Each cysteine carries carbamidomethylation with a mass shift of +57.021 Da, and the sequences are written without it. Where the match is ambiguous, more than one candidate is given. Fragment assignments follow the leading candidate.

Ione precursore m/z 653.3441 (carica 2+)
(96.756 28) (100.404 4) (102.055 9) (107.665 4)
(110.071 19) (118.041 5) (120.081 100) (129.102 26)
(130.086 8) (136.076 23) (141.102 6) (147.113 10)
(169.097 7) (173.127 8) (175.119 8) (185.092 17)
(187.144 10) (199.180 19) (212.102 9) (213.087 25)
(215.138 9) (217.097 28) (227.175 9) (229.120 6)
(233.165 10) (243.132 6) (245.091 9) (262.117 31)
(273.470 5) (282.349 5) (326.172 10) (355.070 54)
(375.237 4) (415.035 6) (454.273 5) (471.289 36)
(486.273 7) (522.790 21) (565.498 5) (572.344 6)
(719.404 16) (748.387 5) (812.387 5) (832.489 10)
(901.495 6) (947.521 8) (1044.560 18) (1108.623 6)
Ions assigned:
120.08  immonium F
129.10  y1-H2O
130.09  y1-NH3
147.11  y1
185.09  int PD-CO
212.10  int NP
213.09  int PD
245.09  b2-NH3
262.12  b2
326.17  int PDL
454.27  y4-NH3
471.29  y4
522.79  y9²⁺
572.34  y5
719.40  y6
832.49  y7
947.52  y8
1044.56  y9
Peptide call: FNPDLFTPNIK
Estimated confidence: firm
Mods: none
Formula: C62H92N14O17
Calculated monoisotopic mass: 1304.6765 Da
Precursor error: -2.2 ppm
Intensity explained: 53%
Cleavages seen: 7 of 10
Precursor neutral mass: 1304.674 Da
Residues whose order the peaks leave open: F1-N2, P8-I10

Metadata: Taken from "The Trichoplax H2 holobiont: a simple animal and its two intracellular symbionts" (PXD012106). The biological source of the sample is Trichoplax sp. H2. The sample: material: whole animals. For digestion, trypsin was used. MS2 spectra: HCD, acquired on Q Exactive.